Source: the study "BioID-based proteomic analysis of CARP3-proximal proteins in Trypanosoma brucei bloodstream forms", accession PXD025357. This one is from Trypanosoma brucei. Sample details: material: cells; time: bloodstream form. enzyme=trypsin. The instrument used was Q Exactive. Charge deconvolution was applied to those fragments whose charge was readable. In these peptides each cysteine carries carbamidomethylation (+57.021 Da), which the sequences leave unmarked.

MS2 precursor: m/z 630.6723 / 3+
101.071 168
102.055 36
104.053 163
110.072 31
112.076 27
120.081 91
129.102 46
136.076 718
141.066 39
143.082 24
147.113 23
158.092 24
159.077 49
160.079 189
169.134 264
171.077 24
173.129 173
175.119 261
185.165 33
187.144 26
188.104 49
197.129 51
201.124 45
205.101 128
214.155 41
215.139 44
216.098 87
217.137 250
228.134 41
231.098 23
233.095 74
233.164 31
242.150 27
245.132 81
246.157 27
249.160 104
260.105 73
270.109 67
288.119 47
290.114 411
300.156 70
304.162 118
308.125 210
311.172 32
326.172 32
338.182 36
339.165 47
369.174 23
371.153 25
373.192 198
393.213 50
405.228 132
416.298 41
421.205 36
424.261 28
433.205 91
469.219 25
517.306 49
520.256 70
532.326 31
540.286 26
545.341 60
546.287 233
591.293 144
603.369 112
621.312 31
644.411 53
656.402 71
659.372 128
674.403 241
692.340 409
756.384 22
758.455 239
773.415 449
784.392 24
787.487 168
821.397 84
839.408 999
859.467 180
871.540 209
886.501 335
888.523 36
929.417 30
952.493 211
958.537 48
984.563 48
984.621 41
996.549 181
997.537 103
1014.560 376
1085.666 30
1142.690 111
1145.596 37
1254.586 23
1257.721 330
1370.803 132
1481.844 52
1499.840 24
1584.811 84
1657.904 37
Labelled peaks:
* 175.119 = y1
* 416.298 = y3
* 545.341 = y4
* 644.411 = y5
* 758.455 = y6
* 871.540 = y7
* 984.621 = y8
* 1085.666 = y9
* 1142.690 = y10
* 1257.721 = y11
* 1370.803 = y12
* 1499.840 = y13
* 1657.904 = y15
* 233.095 = b2
* 290.114 = b3
* 158.092 = y1-NH3
* 1481.844 = y13-H2O
* 205.101 = a2
* 270.109 = int(GTE-H2O)
* 288.119 = int(GTE)
* 102.055 = immonium E
* 104.053 = immonium M
Interpretation: MTGTELN[Deamidated]GTIINVELKR
How sure: very strong
Modified residues: deamidation on N7
Calculated mass: 1888.9928 Da
Explained intensity: 22%
Backbone bonds with an ion: 14 of 16
Protein's organism: Trypanosoma brucei
Precursor neutral mass: 1888.995 Da
Order not fixed by the main ion series: M1-T2, L15-K16